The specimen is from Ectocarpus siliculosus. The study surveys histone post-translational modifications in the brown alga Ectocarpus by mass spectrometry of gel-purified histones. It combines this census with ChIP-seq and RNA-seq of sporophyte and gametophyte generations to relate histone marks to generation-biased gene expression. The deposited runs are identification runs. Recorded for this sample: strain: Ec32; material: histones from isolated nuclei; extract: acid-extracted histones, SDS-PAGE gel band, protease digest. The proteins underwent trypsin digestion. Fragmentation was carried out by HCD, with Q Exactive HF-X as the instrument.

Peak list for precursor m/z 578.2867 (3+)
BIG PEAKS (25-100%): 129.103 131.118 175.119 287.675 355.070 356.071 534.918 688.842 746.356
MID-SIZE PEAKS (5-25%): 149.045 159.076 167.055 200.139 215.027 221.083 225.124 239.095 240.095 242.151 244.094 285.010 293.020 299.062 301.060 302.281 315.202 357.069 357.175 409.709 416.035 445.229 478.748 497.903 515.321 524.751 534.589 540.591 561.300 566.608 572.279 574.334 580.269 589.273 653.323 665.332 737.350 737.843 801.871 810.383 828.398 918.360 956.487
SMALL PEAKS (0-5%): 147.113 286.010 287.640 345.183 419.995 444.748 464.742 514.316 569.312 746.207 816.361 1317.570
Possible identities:
#1 LQDAKETEEDKRDR (0.99)
Mods: none | Theoretical neutral mass: 1731.8388 Da | Precursor mass error: -0.3 ppm | Intensity explained: 47% | Bond coverage: 10 of 13 | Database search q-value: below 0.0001 | Source protein: PDZ domain-containing protein (Esi_0082_0088, D8LTE7) | Position in protein: 184-197 | Organism: Ectocarpus siliculosus | Measured neutral mass: 1731.838 Da
Explained peaks: {"y(1)": 175.119, "internal AK": 200.139, "b(2)-NH3": 225.124, "b(2)": 242.151, "internal QD": 244.094, "y(4)++": 287.675, "y(5)++": 345.183, "b(3)": 357.175, "y(6)++": 409.709, "y(12)+++": 497.903, "y(8)++": 524.751, "y(13)+++": 540.591, "p-H2O+++": 572.279, "y(4)": 574.334, "b(10)++": 580.269, "y(9)++": 589.273, "y(10)++": 653.323, "y(11)++": 688.842, "y(12)-H2O++": 737.350, "y(12)-NH3++": 737.843, "y(12)++": 746.356, "y(13)-NH3++": 801.871, "y(13)++": 810.383}